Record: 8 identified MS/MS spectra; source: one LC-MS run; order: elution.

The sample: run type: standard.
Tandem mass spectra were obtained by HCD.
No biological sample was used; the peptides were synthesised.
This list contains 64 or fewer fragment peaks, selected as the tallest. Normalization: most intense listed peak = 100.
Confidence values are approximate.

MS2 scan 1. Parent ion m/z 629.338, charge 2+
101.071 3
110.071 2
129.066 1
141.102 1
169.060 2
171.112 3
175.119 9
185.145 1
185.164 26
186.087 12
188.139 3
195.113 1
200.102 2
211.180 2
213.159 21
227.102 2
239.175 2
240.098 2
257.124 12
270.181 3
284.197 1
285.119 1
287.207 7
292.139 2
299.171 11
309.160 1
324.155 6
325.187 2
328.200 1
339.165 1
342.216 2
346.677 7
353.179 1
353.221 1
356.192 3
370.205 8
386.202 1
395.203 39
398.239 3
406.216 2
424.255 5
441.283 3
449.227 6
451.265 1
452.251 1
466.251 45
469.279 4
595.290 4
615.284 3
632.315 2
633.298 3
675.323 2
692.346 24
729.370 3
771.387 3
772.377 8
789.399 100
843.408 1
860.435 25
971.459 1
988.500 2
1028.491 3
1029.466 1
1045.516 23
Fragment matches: 175.119: y1 +R, 466.251: y4 +PGH, 595.290: y5 +E, 692.346: y6 +P, 346.677: y6^2, 789.399: y7 +P, 395.203: y7^2, 860.435: y8 +A, 988.500: y9 +Q, 1045.516: y10 +G, 213.159: b2 +VL, 270.181: b3 +G, 398.239: b4 +Q, 469.279: b5 +A, 449.227: y4-NH3, 675.323: y6-NH3, 771.387: y7-H2O, 772.377: y7-NH3, 386.202: y7-H2O^2, 843.408: y8-NH3, 971.459: y9-NH3, 1028.491: y10-NH3, 451.265: b5-H2O, 452.251: b5-NH3, 185.164: a2, 441.283: a5, 171.112: internal LG, 186.087: internal GQ, 195.113: internal PP, 200.102: internal QA, 227.102: internal PE, 257.124: internal GQA, 292.139: internal PGH, 299.171: internal LGQ, 324.155: internal PPE, 370.205: internal LGQA, 615.284: internal PPEPGH, 101.071: imm. Q, 110.071: imm. H
Suggested sequence: VLGQAPPEPGHR
Certainty: firm

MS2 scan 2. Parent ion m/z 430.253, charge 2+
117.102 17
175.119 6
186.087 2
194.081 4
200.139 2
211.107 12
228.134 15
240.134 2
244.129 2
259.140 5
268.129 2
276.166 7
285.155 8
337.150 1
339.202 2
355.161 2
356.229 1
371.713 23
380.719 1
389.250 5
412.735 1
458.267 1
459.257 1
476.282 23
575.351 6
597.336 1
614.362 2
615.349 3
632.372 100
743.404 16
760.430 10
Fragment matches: 175.119: y1 +R, 276.166: y2 +T, 389.250: y3 +I, 476.282: y4 +S, 575.351: y5 +V, 632.372: y6 +G, 760.430: y7 +Q, 380.719: y7^2, 228.134: b2 +VQ, 285.155: b3 +G, 259.140: y2-NH3, 458.267: y4-H2O, 459.257: y4-NH3, 614.362: y6-H2O, 615.349: y6-NH3, 743.404: y7-NH3, 371.713: y7-H2O^2, 211.107: b2-NH3, 268.129: b3-NH3, 200.139: a2, 186.087: internal QG, 244.129: internal GVS
Suggested sequence: VQGVSITR
Certainty: firm

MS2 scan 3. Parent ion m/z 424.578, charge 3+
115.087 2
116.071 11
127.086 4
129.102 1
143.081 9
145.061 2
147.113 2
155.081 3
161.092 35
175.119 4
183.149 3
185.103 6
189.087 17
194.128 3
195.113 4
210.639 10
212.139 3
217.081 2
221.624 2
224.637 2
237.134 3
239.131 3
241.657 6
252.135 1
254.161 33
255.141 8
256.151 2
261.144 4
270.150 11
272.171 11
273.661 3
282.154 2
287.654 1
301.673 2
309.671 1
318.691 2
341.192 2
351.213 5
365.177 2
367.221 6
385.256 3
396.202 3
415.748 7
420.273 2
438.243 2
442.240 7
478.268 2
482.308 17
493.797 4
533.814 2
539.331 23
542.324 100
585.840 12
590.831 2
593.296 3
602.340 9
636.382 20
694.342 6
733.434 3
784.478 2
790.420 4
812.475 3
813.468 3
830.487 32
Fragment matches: 175.119: y1 +R, 272.171: y2 +P, 385.256: y3 +L, 482.308: y4 +P, 241.657: y4^2, 539.331: y5 +G, 636.382: y6 +P, 318.691: y6^2, 733.434: y7 +P, 367.221: y7^2, 830.487: y8 +P, 415.748: y8^2, 493.797: y9^2 +R, 542.324: y10^2 +P, 585.840: y11^2 +S, 189.087: b2 +TS, 442.240: b4 +PR, 221.624: b4^2, 270.150: b5^2 +P, 790.420: b8 +PPG, 254.161: y2-H2O, 813.468: y8-NH3, 533.814: y10-NH3^2, 261.144: b5-H2O^2, 309.671: b6-H2O^2, 161.092: a2, 127.086: internal PG-CO, 155.081: internal PG, 195.113: internal PP, 252.135: internal PPG, 341.192: internal SPR, 351.213: internal PRP, 438.243: internal SPRP, 602.340: internal PRPPPG
Suggested sequence: TSPRPPPGPLPR
Certainty: firm

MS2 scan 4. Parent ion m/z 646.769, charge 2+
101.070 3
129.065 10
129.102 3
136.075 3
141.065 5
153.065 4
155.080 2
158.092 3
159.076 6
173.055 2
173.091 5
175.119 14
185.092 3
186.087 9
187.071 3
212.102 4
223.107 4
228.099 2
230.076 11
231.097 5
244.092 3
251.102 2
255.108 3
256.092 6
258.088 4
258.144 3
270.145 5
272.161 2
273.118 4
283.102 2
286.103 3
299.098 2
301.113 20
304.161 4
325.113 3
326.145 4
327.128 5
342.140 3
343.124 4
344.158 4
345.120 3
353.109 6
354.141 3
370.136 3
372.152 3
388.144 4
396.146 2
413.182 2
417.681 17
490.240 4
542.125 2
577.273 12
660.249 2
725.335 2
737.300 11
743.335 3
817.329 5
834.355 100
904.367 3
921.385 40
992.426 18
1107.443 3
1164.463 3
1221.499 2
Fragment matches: 175.119: y1 +R, 304.161: y2 +E, 490.240: y3 +W, 577.273: y4 +S, 737.300: y5 +C[+57.0215], 834.355: y6 +P, 417.681: y6^2, 921.385: y7 +S, 992.426: y8 +A, 1107.443: y9 +D, 1164.463: y10 +G, 1221.499: y11 +G, 129.065: b2 +AG, 186.087: b3 +G, 301.113: b4 +D, 372.152: b5 +A, 817.329: y6-NH3, 904.367: y7-NH3, 283.102: b4-H2O, 354.141: b5-H2O, 101.070: a2, 158.092: a3, 273.118: a4, 344.158: a5, 141.065: internal AS-H2O, 159.076: internal AS, 173.055: internal GD, 185.092: internal SP, 187.071: internal DA, 230.076: internal GGD, 244.092: internal GDA, 258.088: internal PC[+57.0215], 345.120: internal SPC[+57.0215]
Suggested sequence: AGGDASPC[+57.0215]SWER
Certainty: firm

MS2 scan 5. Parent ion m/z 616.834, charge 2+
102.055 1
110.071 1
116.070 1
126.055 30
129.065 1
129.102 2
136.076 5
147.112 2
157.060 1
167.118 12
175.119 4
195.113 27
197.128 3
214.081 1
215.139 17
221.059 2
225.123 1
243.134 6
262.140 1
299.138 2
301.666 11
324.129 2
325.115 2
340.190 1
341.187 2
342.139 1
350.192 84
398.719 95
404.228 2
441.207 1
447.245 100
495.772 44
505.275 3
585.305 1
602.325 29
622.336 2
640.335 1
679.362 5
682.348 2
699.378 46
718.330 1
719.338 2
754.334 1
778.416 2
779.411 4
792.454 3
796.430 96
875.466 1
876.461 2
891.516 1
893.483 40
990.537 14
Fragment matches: 175.119: y1 +R, 404.228: y4 +AAS, 505.275: y5 +T, 602.325: y6 +P, 301.666: y6^2, 699.378: y7 +P, 350.192: y7^2, 796.430: y8 +P, 398.719: y8^2, 893.483: y9 +P, 447.245: y9^2, 990.537: y10 +P, 495.772: y10^2, 243.134: b2 +EI, 340.190: b3 +P, 682.348: y7-NH3, 341.187: y7-H2O^2, 778.416: y8-H2O, 779.411: y8-NH3, 875.466: y9-H2O, 876.461: y9-NH3, 225.123: b2-H2O, 102.055: a1, 215.139: a2, 167.118: internal PP-CO, 195.113: internal PP
Suggested sequence: EIPPPPPTAASR
Certainty: firm

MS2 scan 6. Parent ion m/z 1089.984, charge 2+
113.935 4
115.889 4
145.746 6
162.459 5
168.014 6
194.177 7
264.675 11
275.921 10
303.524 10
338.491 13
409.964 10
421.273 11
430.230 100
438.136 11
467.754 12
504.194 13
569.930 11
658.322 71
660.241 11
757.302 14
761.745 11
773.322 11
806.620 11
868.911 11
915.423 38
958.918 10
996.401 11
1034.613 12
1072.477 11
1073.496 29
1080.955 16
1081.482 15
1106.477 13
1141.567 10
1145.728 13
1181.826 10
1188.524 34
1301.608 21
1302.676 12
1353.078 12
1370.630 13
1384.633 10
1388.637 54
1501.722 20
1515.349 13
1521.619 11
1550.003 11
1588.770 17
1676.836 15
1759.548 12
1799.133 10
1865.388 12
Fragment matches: 430.230: y4, 658.322: y6 +PM, 915.423: y9 +GAE, 1073.496: y11 +SA, 1188.524: y12 +D, 1301.608: y13 +L, 1388.637: y14 +S, 1501.722: y15 +L, 1588.770: y16 +S, 504.194: b6, 1106.477: b12, 1370.630: y14-H2O, 660.241: b8-H2O, 773.322: b9-H2O, 1081.482: precursor-NH3^2
Suggested sequence: MGGGSNSSLSLDSAGAEPMPGEK
Certainty: good

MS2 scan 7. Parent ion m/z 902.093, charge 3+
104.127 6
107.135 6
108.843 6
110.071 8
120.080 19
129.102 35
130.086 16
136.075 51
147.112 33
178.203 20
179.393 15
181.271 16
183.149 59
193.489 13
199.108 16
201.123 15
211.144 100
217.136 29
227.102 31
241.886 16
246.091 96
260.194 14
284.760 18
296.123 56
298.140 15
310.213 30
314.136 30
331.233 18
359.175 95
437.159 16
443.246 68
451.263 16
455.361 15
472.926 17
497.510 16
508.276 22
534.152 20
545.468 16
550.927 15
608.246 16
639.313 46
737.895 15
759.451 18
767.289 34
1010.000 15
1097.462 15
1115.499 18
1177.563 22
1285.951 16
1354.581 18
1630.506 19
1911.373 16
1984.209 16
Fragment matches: 147.112: y1 +K, 260.194: y2 +L, 331.233: y3 +A, 759.451: y7, 1177.563: y10 +C[+57.0215]EE, 639.313: b6, 1115.499: b10, 129.102: y1-H2O, 130.086: y1-NH3, 136.075: imm. Y
Suggested sequence: MPEPLAPESYPESVC[+57.0215]EEDVTLALK
Certainty: good

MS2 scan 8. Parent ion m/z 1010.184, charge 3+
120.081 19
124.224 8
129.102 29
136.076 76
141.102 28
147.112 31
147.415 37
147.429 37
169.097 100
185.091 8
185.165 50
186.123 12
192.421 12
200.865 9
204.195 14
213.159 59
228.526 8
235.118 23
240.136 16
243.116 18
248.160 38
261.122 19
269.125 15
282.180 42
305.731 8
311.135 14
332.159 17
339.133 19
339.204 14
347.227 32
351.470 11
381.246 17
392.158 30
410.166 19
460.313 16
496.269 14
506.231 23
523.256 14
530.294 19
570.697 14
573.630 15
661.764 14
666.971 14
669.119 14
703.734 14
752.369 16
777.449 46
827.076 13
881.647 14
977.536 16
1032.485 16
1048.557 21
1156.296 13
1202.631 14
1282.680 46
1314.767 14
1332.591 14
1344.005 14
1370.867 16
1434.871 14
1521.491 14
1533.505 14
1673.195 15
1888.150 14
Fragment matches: 147.112: y1 +K, 248.160: y2 +T, 347.227: y3 +V, 460.313: y4 +L, 777.449: y7 +PGY, 977.536: y9 +AE, 1048.557: y10 +A, 1282.680: y12 +PH, 213.159: b2 +VL, 129.102: y1-H2O, 185.165: a2, 282.180: internal PAL, 332.159: internal YPA, 339.204: internal PALG, 506.231: internal PHAAE, 530.294: internal PGYLV, 120.081: imm. F, 136.076: imm. Y
Suggested sequence: VLYPALGPDGSALFDMVPHAAEPGYLVTK
Certainty: good